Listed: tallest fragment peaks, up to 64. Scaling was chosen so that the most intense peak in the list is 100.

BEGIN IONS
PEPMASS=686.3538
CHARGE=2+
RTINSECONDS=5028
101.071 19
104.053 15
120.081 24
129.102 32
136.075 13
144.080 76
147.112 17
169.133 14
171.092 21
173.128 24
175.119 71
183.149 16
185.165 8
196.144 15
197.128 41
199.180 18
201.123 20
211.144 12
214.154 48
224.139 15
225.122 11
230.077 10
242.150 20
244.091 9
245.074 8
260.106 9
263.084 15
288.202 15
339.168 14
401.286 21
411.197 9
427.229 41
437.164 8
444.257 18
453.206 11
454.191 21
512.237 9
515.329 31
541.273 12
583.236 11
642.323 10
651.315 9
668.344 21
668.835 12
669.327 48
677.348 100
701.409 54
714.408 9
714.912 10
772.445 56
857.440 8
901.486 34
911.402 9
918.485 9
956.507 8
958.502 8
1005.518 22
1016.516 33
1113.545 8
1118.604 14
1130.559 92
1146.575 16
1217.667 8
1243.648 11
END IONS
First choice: QLNDEAWNLLR
Confidence in the match: confident
Not ruled out: none
Chemical formula: C60H94N18O19
Monoisotopic mass: 1370.6943 Da
Precursor mass error: -0.9 ppm
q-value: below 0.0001
Interpreted peaks:
175.119 y(1)
288.202 y(2)
401.286 y(3)
515.329 y(4)
701.409 y(5)
772.445 y(6)
901.486 y(7)
1016.516 y(8)
1130.559 y(9)
1243.648 y(10)
242.150 b(2)
224.139 b(2)-H2O
225.122 b(2)-NH3
339.168 b(3)-NH3
453.206 b(4)-H2O
454.191 b(4)-NH3
583.236 b(5)-NH3
101.071 a(1)
214.154 a(2)
677.348 precursor-H2O^2+
230.077 internal ND
245.074 internal DE

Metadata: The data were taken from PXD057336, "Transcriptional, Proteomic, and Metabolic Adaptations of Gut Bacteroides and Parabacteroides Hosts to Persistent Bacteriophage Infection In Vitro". Protease used: trypsin. The spectra come from Orbitrap Exploris 480, and fragmentation was by HCD.